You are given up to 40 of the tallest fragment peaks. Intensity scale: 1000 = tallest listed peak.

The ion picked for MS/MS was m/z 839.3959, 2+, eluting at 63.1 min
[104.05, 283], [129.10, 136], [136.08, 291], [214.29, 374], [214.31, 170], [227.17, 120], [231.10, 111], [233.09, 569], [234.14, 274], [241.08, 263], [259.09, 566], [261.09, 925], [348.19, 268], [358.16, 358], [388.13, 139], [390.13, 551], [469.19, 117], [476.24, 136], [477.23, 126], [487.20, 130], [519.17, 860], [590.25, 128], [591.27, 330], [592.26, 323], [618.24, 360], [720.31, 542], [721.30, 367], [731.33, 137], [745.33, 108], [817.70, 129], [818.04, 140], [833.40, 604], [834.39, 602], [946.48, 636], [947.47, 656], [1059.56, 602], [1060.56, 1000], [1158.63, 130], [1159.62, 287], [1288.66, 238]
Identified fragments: 234.14 y2, 348.19 y3, 477.23 y4, 592.26 y5, 721.30 y6, 834.39 y7, 947.47 y8, 1060.56 y9, 1159.62 y10, 1288.66 y11, 261.09 b2, 390.13 b3, 519.17 b4, 618.24 b5, 731.33 b6, 129.10 y1-H2O, 233.09 a2, 590.25 a5, 227.17 internal LL, 231.10 internal EE-CO, 241.08 internal EE-H2O, 259.09 internal EE, 358.16 internal EEV, 388.13 internal EEE, 487.20 internal EEEV, 104.05 imm(M)
Top candidate: MEEEVLLLEDQ[Deamidated]NSK, likely; else MEEEVLLLEDQN[Deamidated]SK, unlikely
Organism: Mus musculus | Measured neutral mass: 1676.777 Da

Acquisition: In terms of species, the sample is from Mus musculus. The sample: material: brain lysate; extract: RNA pulldown eluate (biotin elution). The protease here was trypsin. The peptides were measured on Q Exactive HF.